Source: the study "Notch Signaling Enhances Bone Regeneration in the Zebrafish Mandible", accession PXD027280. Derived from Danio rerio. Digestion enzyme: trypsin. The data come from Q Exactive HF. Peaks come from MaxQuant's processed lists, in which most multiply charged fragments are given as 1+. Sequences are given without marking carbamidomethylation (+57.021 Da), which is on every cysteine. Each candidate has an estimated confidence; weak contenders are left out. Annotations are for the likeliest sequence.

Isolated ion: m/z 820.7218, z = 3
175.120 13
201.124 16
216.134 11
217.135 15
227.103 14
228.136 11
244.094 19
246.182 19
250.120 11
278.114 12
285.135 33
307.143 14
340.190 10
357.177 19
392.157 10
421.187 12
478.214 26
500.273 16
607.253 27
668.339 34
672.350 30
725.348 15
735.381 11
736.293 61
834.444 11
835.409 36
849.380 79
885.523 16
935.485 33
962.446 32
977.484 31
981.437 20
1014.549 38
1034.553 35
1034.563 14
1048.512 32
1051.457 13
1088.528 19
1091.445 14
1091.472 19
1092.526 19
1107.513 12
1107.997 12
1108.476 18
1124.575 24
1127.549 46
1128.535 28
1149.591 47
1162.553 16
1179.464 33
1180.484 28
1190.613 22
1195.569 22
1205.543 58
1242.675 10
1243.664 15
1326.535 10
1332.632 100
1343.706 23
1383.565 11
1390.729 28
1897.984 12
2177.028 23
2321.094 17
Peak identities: none made
Likeliest peptide: unidentified
Precursor neutral mass: 2459.144 Da